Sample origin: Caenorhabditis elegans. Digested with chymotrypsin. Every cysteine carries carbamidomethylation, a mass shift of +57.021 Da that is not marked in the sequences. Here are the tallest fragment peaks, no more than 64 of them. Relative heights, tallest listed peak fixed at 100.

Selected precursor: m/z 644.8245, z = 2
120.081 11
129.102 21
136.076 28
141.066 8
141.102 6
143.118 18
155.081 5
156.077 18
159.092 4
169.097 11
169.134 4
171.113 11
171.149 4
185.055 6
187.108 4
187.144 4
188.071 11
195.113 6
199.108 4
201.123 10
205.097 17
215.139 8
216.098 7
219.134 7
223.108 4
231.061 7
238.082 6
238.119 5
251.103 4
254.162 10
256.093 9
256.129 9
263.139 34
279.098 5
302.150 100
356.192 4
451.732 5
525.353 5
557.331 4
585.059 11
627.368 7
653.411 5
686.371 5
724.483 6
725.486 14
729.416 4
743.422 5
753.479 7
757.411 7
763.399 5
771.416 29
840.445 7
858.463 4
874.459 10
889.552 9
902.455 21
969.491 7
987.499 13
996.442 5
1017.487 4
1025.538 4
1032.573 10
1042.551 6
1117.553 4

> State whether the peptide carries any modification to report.
No modification to report.

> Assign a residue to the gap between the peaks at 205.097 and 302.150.
Observed difference: 97.053. Matching residue: proline (P). Residue mass: 97.053.

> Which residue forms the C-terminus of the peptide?
That is tryptophan (W).

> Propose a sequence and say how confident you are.
KISLDEATEPW (0.99)

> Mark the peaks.
ion	m/z
y1	205.097
y2	302.150
b5	557.331
b6	686.371
b7	757.411
b8	858.463
b9	987.499
b8-H2O	840.445
b9-H2O	969.491
a7	729.416
immonium W	159.092

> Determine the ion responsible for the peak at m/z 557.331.
It is b5 at m/z 557.331: the first 5 residues (KISLD), charge 1+.